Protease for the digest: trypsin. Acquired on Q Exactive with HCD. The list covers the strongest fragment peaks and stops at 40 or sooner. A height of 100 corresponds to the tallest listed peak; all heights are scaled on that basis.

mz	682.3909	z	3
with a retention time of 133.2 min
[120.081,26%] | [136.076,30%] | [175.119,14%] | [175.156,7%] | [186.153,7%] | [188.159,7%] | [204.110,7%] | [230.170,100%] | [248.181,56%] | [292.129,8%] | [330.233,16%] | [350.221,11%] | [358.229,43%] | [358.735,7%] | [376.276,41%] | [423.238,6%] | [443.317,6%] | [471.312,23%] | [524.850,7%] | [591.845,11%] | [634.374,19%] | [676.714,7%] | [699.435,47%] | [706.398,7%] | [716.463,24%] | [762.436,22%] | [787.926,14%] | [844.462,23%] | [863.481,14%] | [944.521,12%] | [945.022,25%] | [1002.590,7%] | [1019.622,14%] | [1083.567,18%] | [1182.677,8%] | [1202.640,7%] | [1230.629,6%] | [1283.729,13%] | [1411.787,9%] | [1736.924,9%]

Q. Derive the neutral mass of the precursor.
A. Take the m/z, subtract 1.00728, multiply what remains by 3, and you get 2044.151 Da.

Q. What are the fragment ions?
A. 120.081 -> immonium F | 136.076 -> immonium Y | 230.170 -> cleaved tag | 292.129 -> int YQ | 330.233 -> a(1) | 350.221 -> y(4)-NH3^2 | 358.229 -> b(1) | 358.735 -> y(4)^2 | 376.276 -> y(1) | 443.317 -> a(2) | 471.312 -> b(2) | 591.845 -> y(8)^2 | 634.374 -> b(3) | 676.714 -> precursor-NH3^3 | 699.435 -> y(4)-NH3 | 706.398 -> y(10)^2 | 716.463 -> y(4) | 762.436 -> b(4) | 787.926 -> y(11)^2 | 844.462 -> y(12)^2 | 863.481 -> b(5) | 1002.590 -> y(7)-NH3 | 1019.622 -> y(7) | 1083.567 -> b(7) | 1182.677 -> y(8) | 1202.640 -> a(8) | 1230.629 -> b(8) | 1283.729 -> y(9) | 1411.787 -> y(10)

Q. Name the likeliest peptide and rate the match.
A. [TMT6plex]-QIYQTYGFVPSRK[TMT6plex] - 99%

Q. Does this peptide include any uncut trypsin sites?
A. 1, C-terminal to R12.

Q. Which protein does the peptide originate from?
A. Heat shock 70 kDa protein 13 (HSPA13, P48723), residues 270 to 282.